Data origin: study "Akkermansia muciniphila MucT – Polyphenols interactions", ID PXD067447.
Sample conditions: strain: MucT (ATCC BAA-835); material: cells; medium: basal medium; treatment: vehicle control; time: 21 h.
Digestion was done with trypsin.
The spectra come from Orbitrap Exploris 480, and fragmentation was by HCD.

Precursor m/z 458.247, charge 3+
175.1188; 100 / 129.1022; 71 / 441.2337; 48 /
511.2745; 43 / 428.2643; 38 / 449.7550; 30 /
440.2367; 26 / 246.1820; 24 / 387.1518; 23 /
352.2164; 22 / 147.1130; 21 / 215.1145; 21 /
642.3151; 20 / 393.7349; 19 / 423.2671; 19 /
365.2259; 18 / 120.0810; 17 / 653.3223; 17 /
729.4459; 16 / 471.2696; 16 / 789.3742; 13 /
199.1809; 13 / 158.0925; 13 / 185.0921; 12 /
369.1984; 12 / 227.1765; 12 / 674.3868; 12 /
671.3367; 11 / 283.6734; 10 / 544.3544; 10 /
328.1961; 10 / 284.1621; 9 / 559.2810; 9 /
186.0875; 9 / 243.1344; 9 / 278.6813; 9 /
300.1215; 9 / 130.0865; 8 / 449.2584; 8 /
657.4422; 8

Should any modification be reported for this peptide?
No, none to report.

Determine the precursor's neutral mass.
1371.719 Da; that is (m/z − 1.00728) times 3.

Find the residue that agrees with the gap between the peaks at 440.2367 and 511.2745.
Subtraction gives 71.0378, which matches the residue mass of alanine (A) (71.0371).

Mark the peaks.
175.1188 (y(1) +R) | 369.1984 (y(3) +GH) | 440.2367 (y(4) +A) | 511.2745 (y(5) +A) | 642.3151 (y(6) +M) | 471.2696 (b(4)) | 158.0925 (y(1)-NH3) | 283.6734 (b(5)-H2O++) | 120.0810 (imm. F)

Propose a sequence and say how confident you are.
ARDKIFMAAGHR (99%)

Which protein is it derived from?
Uncharacterized protein (Amuc_1988, B2UNT3), residues 80 to 91.